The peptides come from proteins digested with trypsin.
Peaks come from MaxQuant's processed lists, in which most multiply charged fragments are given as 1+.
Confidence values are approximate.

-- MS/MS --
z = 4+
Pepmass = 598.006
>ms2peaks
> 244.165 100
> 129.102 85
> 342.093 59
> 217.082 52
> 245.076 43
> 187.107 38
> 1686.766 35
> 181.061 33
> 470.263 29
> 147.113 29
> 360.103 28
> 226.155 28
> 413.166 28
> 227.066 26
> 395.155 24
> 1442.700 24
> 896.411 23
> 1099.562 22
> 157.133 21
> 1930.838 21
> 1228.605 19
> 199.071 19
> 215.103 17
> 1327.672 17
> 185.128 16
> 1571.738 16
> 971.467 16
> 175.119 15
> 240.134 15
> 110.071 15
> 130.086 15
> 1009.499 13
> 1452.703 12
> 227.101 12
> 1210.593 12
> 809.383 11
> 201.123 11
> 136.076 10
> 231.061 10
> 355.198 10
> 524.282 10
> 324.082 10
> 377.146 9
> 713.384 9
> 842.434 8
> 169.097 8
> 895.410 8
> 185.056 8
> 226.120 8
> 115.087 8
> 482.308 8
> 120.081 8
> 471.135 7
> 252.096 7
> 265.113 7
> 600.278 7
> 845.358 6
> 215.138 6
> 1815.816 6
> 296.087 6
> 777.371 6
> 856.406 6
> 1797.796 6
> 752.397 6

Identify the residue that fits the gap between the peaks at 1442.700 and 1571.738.
The residue matching the gap of 129.038 is glutamate (E), residue mass 129.043.

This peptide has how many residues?
The peptide is 20 residues long.

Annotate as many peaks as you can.
147.113 is y1; 244.165 is y2; 187.107 is y3 2+; 470.263 is y4; 713.384 is y6; 971.467 is y8; 1099.562 is y9; 1228.605 is y10; 1327.672 is y11; 1442.700 is y12; 1571.738 is y13; 1686.766 is y14; 1815.816 is y15; 1930.838 is y16; 245.076 is b2; 360.103 is b3; 129.102 is y1-H2O; 130.086 is y1-NH3; 226.155 is y2-H2O; 355.198 is y3-H2O; 1210.593 is y10-H2O; 777.371 is y13-H2O 2+; 1797.796 is y15-H2O; 227.066 is b2-H2O; 342.093 is b3-H2O; 217.082 is a2; 215.103 is int(DV); 227.101 is int(PE); 231.061 is int(N[Deamidated]D)

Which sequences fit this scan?
EN[Deamidated]DVDEDEDVEKEEDKPEPK (prob. 95%)

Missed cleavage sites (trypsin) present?
Total missed: 1 (after K12).

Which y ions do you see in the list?
y1, y2, y3, y4, y6, y8, y9, y10, y11, y12, y13, y14, y15 and y16.

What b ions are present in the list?
b2 and b3.